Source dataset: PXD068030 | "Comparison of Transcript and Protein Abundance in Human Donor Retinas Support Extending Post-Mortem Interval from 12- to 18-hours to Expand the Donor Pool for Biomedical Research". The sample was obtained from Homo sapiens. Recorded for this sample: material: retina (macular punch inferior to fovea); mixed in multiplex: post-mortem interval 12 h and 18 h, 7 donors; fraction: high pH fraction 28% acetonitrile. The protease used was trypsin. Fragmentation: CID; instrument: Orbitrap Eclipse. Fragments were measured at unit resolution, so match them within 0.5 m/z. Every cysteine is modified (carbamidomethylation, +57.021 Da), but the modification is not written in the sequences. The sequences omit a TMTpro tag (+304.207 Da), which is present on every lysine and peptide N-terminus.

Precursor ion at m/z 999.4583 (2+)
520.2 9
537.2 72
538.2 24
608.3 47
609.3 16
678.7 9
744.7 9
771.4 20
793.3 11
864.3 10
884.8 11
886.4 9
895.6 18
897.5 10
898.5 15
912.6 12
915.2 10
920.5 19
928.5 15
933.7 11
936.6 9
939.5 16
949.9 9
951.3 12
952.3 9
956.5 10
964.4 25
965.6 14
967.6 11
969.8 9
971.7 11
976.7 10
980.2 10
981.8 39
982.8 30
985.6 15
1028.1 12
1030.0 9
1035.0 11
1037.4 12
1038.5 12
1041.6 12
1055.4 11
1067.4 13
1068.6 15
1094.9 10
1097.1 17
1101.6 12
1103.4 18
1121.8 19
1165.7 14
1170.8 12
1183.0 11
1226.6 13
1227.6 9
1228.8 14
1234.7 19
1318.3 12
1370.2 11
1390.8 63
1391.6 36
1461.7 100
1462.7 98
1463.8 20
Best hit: SSWVMTCAYAPSGNY
Confidence: 45%
Fragment assignments: 520.2 y5-NH3; 537.2 y5; 538.2 y5 isotope; 608.3 y6; 609.3 y6 isotope; 771.4 y7; 895.6 b5; 1103.4 y10; 1234.7 y11; 1390.8 b9; 1391.6 b9 isotope; 1461.7 b10; 1462.7 b10 isotope